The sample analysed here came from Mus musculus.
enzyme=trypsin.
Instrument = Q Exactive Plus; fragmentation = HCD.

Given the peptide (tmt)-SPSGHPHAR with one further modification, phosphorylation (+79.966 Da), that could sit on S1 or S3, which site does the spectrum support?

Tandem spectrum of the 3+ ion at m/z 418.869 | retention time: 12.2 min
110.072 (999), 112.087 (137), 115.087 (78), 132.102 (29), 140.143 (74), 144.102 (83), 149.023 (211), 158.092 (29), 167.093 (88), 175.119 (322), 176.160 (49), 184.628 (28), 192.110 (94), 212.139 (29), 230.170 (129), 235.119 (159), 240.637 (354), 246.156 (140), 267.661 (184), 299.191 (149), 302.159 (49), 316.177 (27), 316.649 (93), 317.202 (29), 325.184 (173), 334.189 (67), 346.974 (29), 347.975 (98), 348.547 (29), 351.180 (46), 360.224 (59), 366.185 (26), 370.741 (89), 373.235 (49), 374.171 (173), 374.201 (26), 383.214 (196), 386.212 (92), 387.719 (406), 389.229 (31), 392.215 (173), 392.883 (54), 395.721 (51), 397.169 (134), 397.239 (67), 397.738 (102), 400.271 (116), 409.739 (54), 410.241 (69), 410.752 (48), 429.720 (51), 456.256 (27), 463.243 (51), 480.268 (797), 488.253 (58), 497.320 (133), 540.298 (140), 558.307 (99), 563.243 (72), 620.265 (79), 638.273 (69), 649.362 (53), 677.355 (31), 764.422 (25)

The ions b1 at 397.169 and y8^2 at 429.720 fit S1 and not S3. It is on S1, making the peptide (tmt)-S(ph)PSGHPHAR.

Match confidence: very strong
Assigned peaks: 175.119 is y1; 246.156 is y2; 383.214 is y3; 192.110 is y3^2; 480.268 is y4; 240.637 is y4^2; 429.720 is y8^2; 397.169 is b1; 638.273 is b4; 158.092 is y1-NH3; 366.185 is y3-NH3; 463.243 is y4-NH3; 563.243 is b3-H2O; 540.298 is b4-H3PO4; 620.265 is b4-H2O; 677.355 is b5-H3PO4; 386.212 is prec-H3PO4^3; 235.119 is int. HP; 110.072 is Imm-H; 112.087 is Imm-R-NH3; 230.170 is cleaved tag